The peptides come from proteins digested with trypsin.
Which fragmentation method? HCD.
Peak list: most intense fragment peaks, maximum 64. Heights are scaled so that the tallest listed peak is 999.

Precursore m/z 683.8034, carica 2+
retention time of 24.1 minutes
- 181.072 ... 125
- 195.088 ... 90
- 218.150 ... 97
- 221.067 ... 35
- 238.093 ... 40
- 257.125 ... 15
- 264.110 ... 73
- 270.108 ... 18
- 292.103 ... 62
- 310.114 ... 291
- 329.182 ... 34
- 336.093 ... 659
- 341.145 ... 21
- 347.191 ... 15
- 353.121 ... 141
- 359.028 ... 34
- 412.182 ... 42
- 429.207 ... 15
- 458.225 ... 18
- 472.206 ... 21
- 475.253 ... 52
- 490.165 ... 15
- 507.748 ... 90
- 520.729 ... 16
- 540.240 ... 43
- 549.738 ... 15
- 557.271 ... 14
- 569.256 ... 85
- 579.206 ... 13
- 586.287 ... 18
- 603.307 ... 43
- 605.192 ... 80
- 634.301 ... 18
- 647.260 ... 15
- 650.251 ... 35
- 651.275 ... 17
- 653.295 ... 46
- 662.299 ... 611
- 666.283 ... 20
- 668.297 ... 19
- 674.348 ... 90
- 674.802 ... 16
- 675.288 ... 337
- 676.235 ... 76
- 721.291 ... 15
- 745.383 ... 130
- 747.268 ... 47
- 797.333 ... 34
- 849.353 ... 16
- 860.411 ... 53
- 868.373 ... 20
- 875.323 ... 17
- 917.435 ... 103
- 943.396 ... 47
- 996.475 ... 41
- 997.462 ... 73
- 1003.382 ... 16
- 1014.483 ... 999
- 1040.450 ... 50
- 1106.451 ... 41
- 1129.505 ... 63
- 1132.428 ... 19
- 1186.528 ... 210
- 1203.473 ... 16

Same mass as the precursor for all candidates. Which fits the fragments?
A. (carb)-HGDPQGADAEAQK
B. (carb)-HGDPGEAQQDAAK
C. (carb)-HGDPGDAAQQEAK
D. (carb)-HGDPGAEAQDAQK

Answer: C
The b and y ions that match come to 9 for A, 10 for B, 15 for C and 9 for D.

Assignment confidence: very strong
Fragment assignments:
181.072 b1
218.150 y2
238.093 b2
257.125 QQ internal
270.108 GDP internal
329.182 y3-H2O
341.145 PGDA internal
347.191 y3
353.121 b3
412.182 PGDAA internal
458.225 y4-NH3
475.253 y4
507.748 y10++
540.240 PGDAAQ internal
586.287 y5-NH3
603.307 y5
674.348 y6
674.802 prec-H2O++
675.288 prec-NH3++
745.383 y7
860.411 y8
875.323 b9-NH3
917.435 y9
996.475 y10-H2O
997.462 y10-NH3
1003.382 b10-NH3
1014.483 y10
1129.505 y11
1132.428 b11-NH3
1186.528 y12
1203.473 b12-NH3